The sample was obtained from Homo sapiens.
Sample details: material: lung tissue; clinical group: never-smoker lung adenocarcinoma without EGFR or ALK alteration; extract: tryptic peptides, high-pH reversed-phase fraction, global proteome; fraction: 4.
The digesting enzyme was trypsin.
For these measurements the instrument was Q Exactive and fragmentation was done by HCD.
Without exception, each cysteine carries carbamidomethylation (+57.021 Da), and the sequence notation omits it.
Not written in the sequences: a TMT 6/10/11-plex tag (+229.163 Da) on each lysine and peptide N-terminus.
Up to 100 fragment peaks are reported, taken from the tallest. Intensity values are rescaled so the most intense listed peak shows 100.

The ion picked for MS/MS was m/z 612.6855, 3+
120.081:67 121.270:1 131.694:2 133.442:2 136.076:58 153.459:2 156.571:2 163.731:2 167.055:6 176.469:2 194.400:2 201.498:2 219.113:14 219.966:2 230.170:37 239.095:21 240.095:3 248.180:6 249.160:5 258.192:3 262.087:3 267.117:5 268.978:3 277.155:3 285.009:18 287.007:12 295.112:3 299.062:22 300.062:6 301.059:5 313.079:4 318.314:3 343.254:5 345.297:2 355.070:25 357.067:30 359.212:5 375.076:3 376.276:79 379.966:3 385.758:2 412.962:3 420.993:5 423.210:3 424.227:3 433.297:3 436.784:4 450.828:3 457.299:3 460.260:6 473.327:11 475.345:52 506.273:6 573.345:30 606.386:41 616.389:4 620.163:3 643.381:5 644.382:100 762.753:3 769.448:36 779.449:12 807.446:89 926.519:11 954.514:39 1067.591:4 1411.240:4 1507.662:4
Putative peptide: ETLAYFIYMVK (99%)
Chemical formula: C83[13C]8H140N14[15N]2O21S
Calculated monoisotopic mass: 1835.0309 Da
Matched intensity: 71%
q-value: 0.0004
Precursor neutral mass: 1835.035 Da
Order not fixed by the main ion series: none
Peak assignments:
m/z 376.276: y1
m/z 475.345: y2
m/z 606.386: y3
m/z 769.448: y4
m/z 359.212: b1
m/z 460.260: b2
m/z 573.345: b3
m/z 644.382: b4
m/z 807.446: b5
m/z 954.514: b6
m/z 1067.591: b7
m/z 616.389: a4
m/z 779.449: a5
m/z 926.519: a6
m/z 249.160: internal IY-CO
m/z 267.117: internal YM-CO
m/z 277.155: internal IY
m/z 295.112: internal YM
m/z 120.081: immonium F
m/z 136.076: immonium Y
m/z 230.170: cleaved tag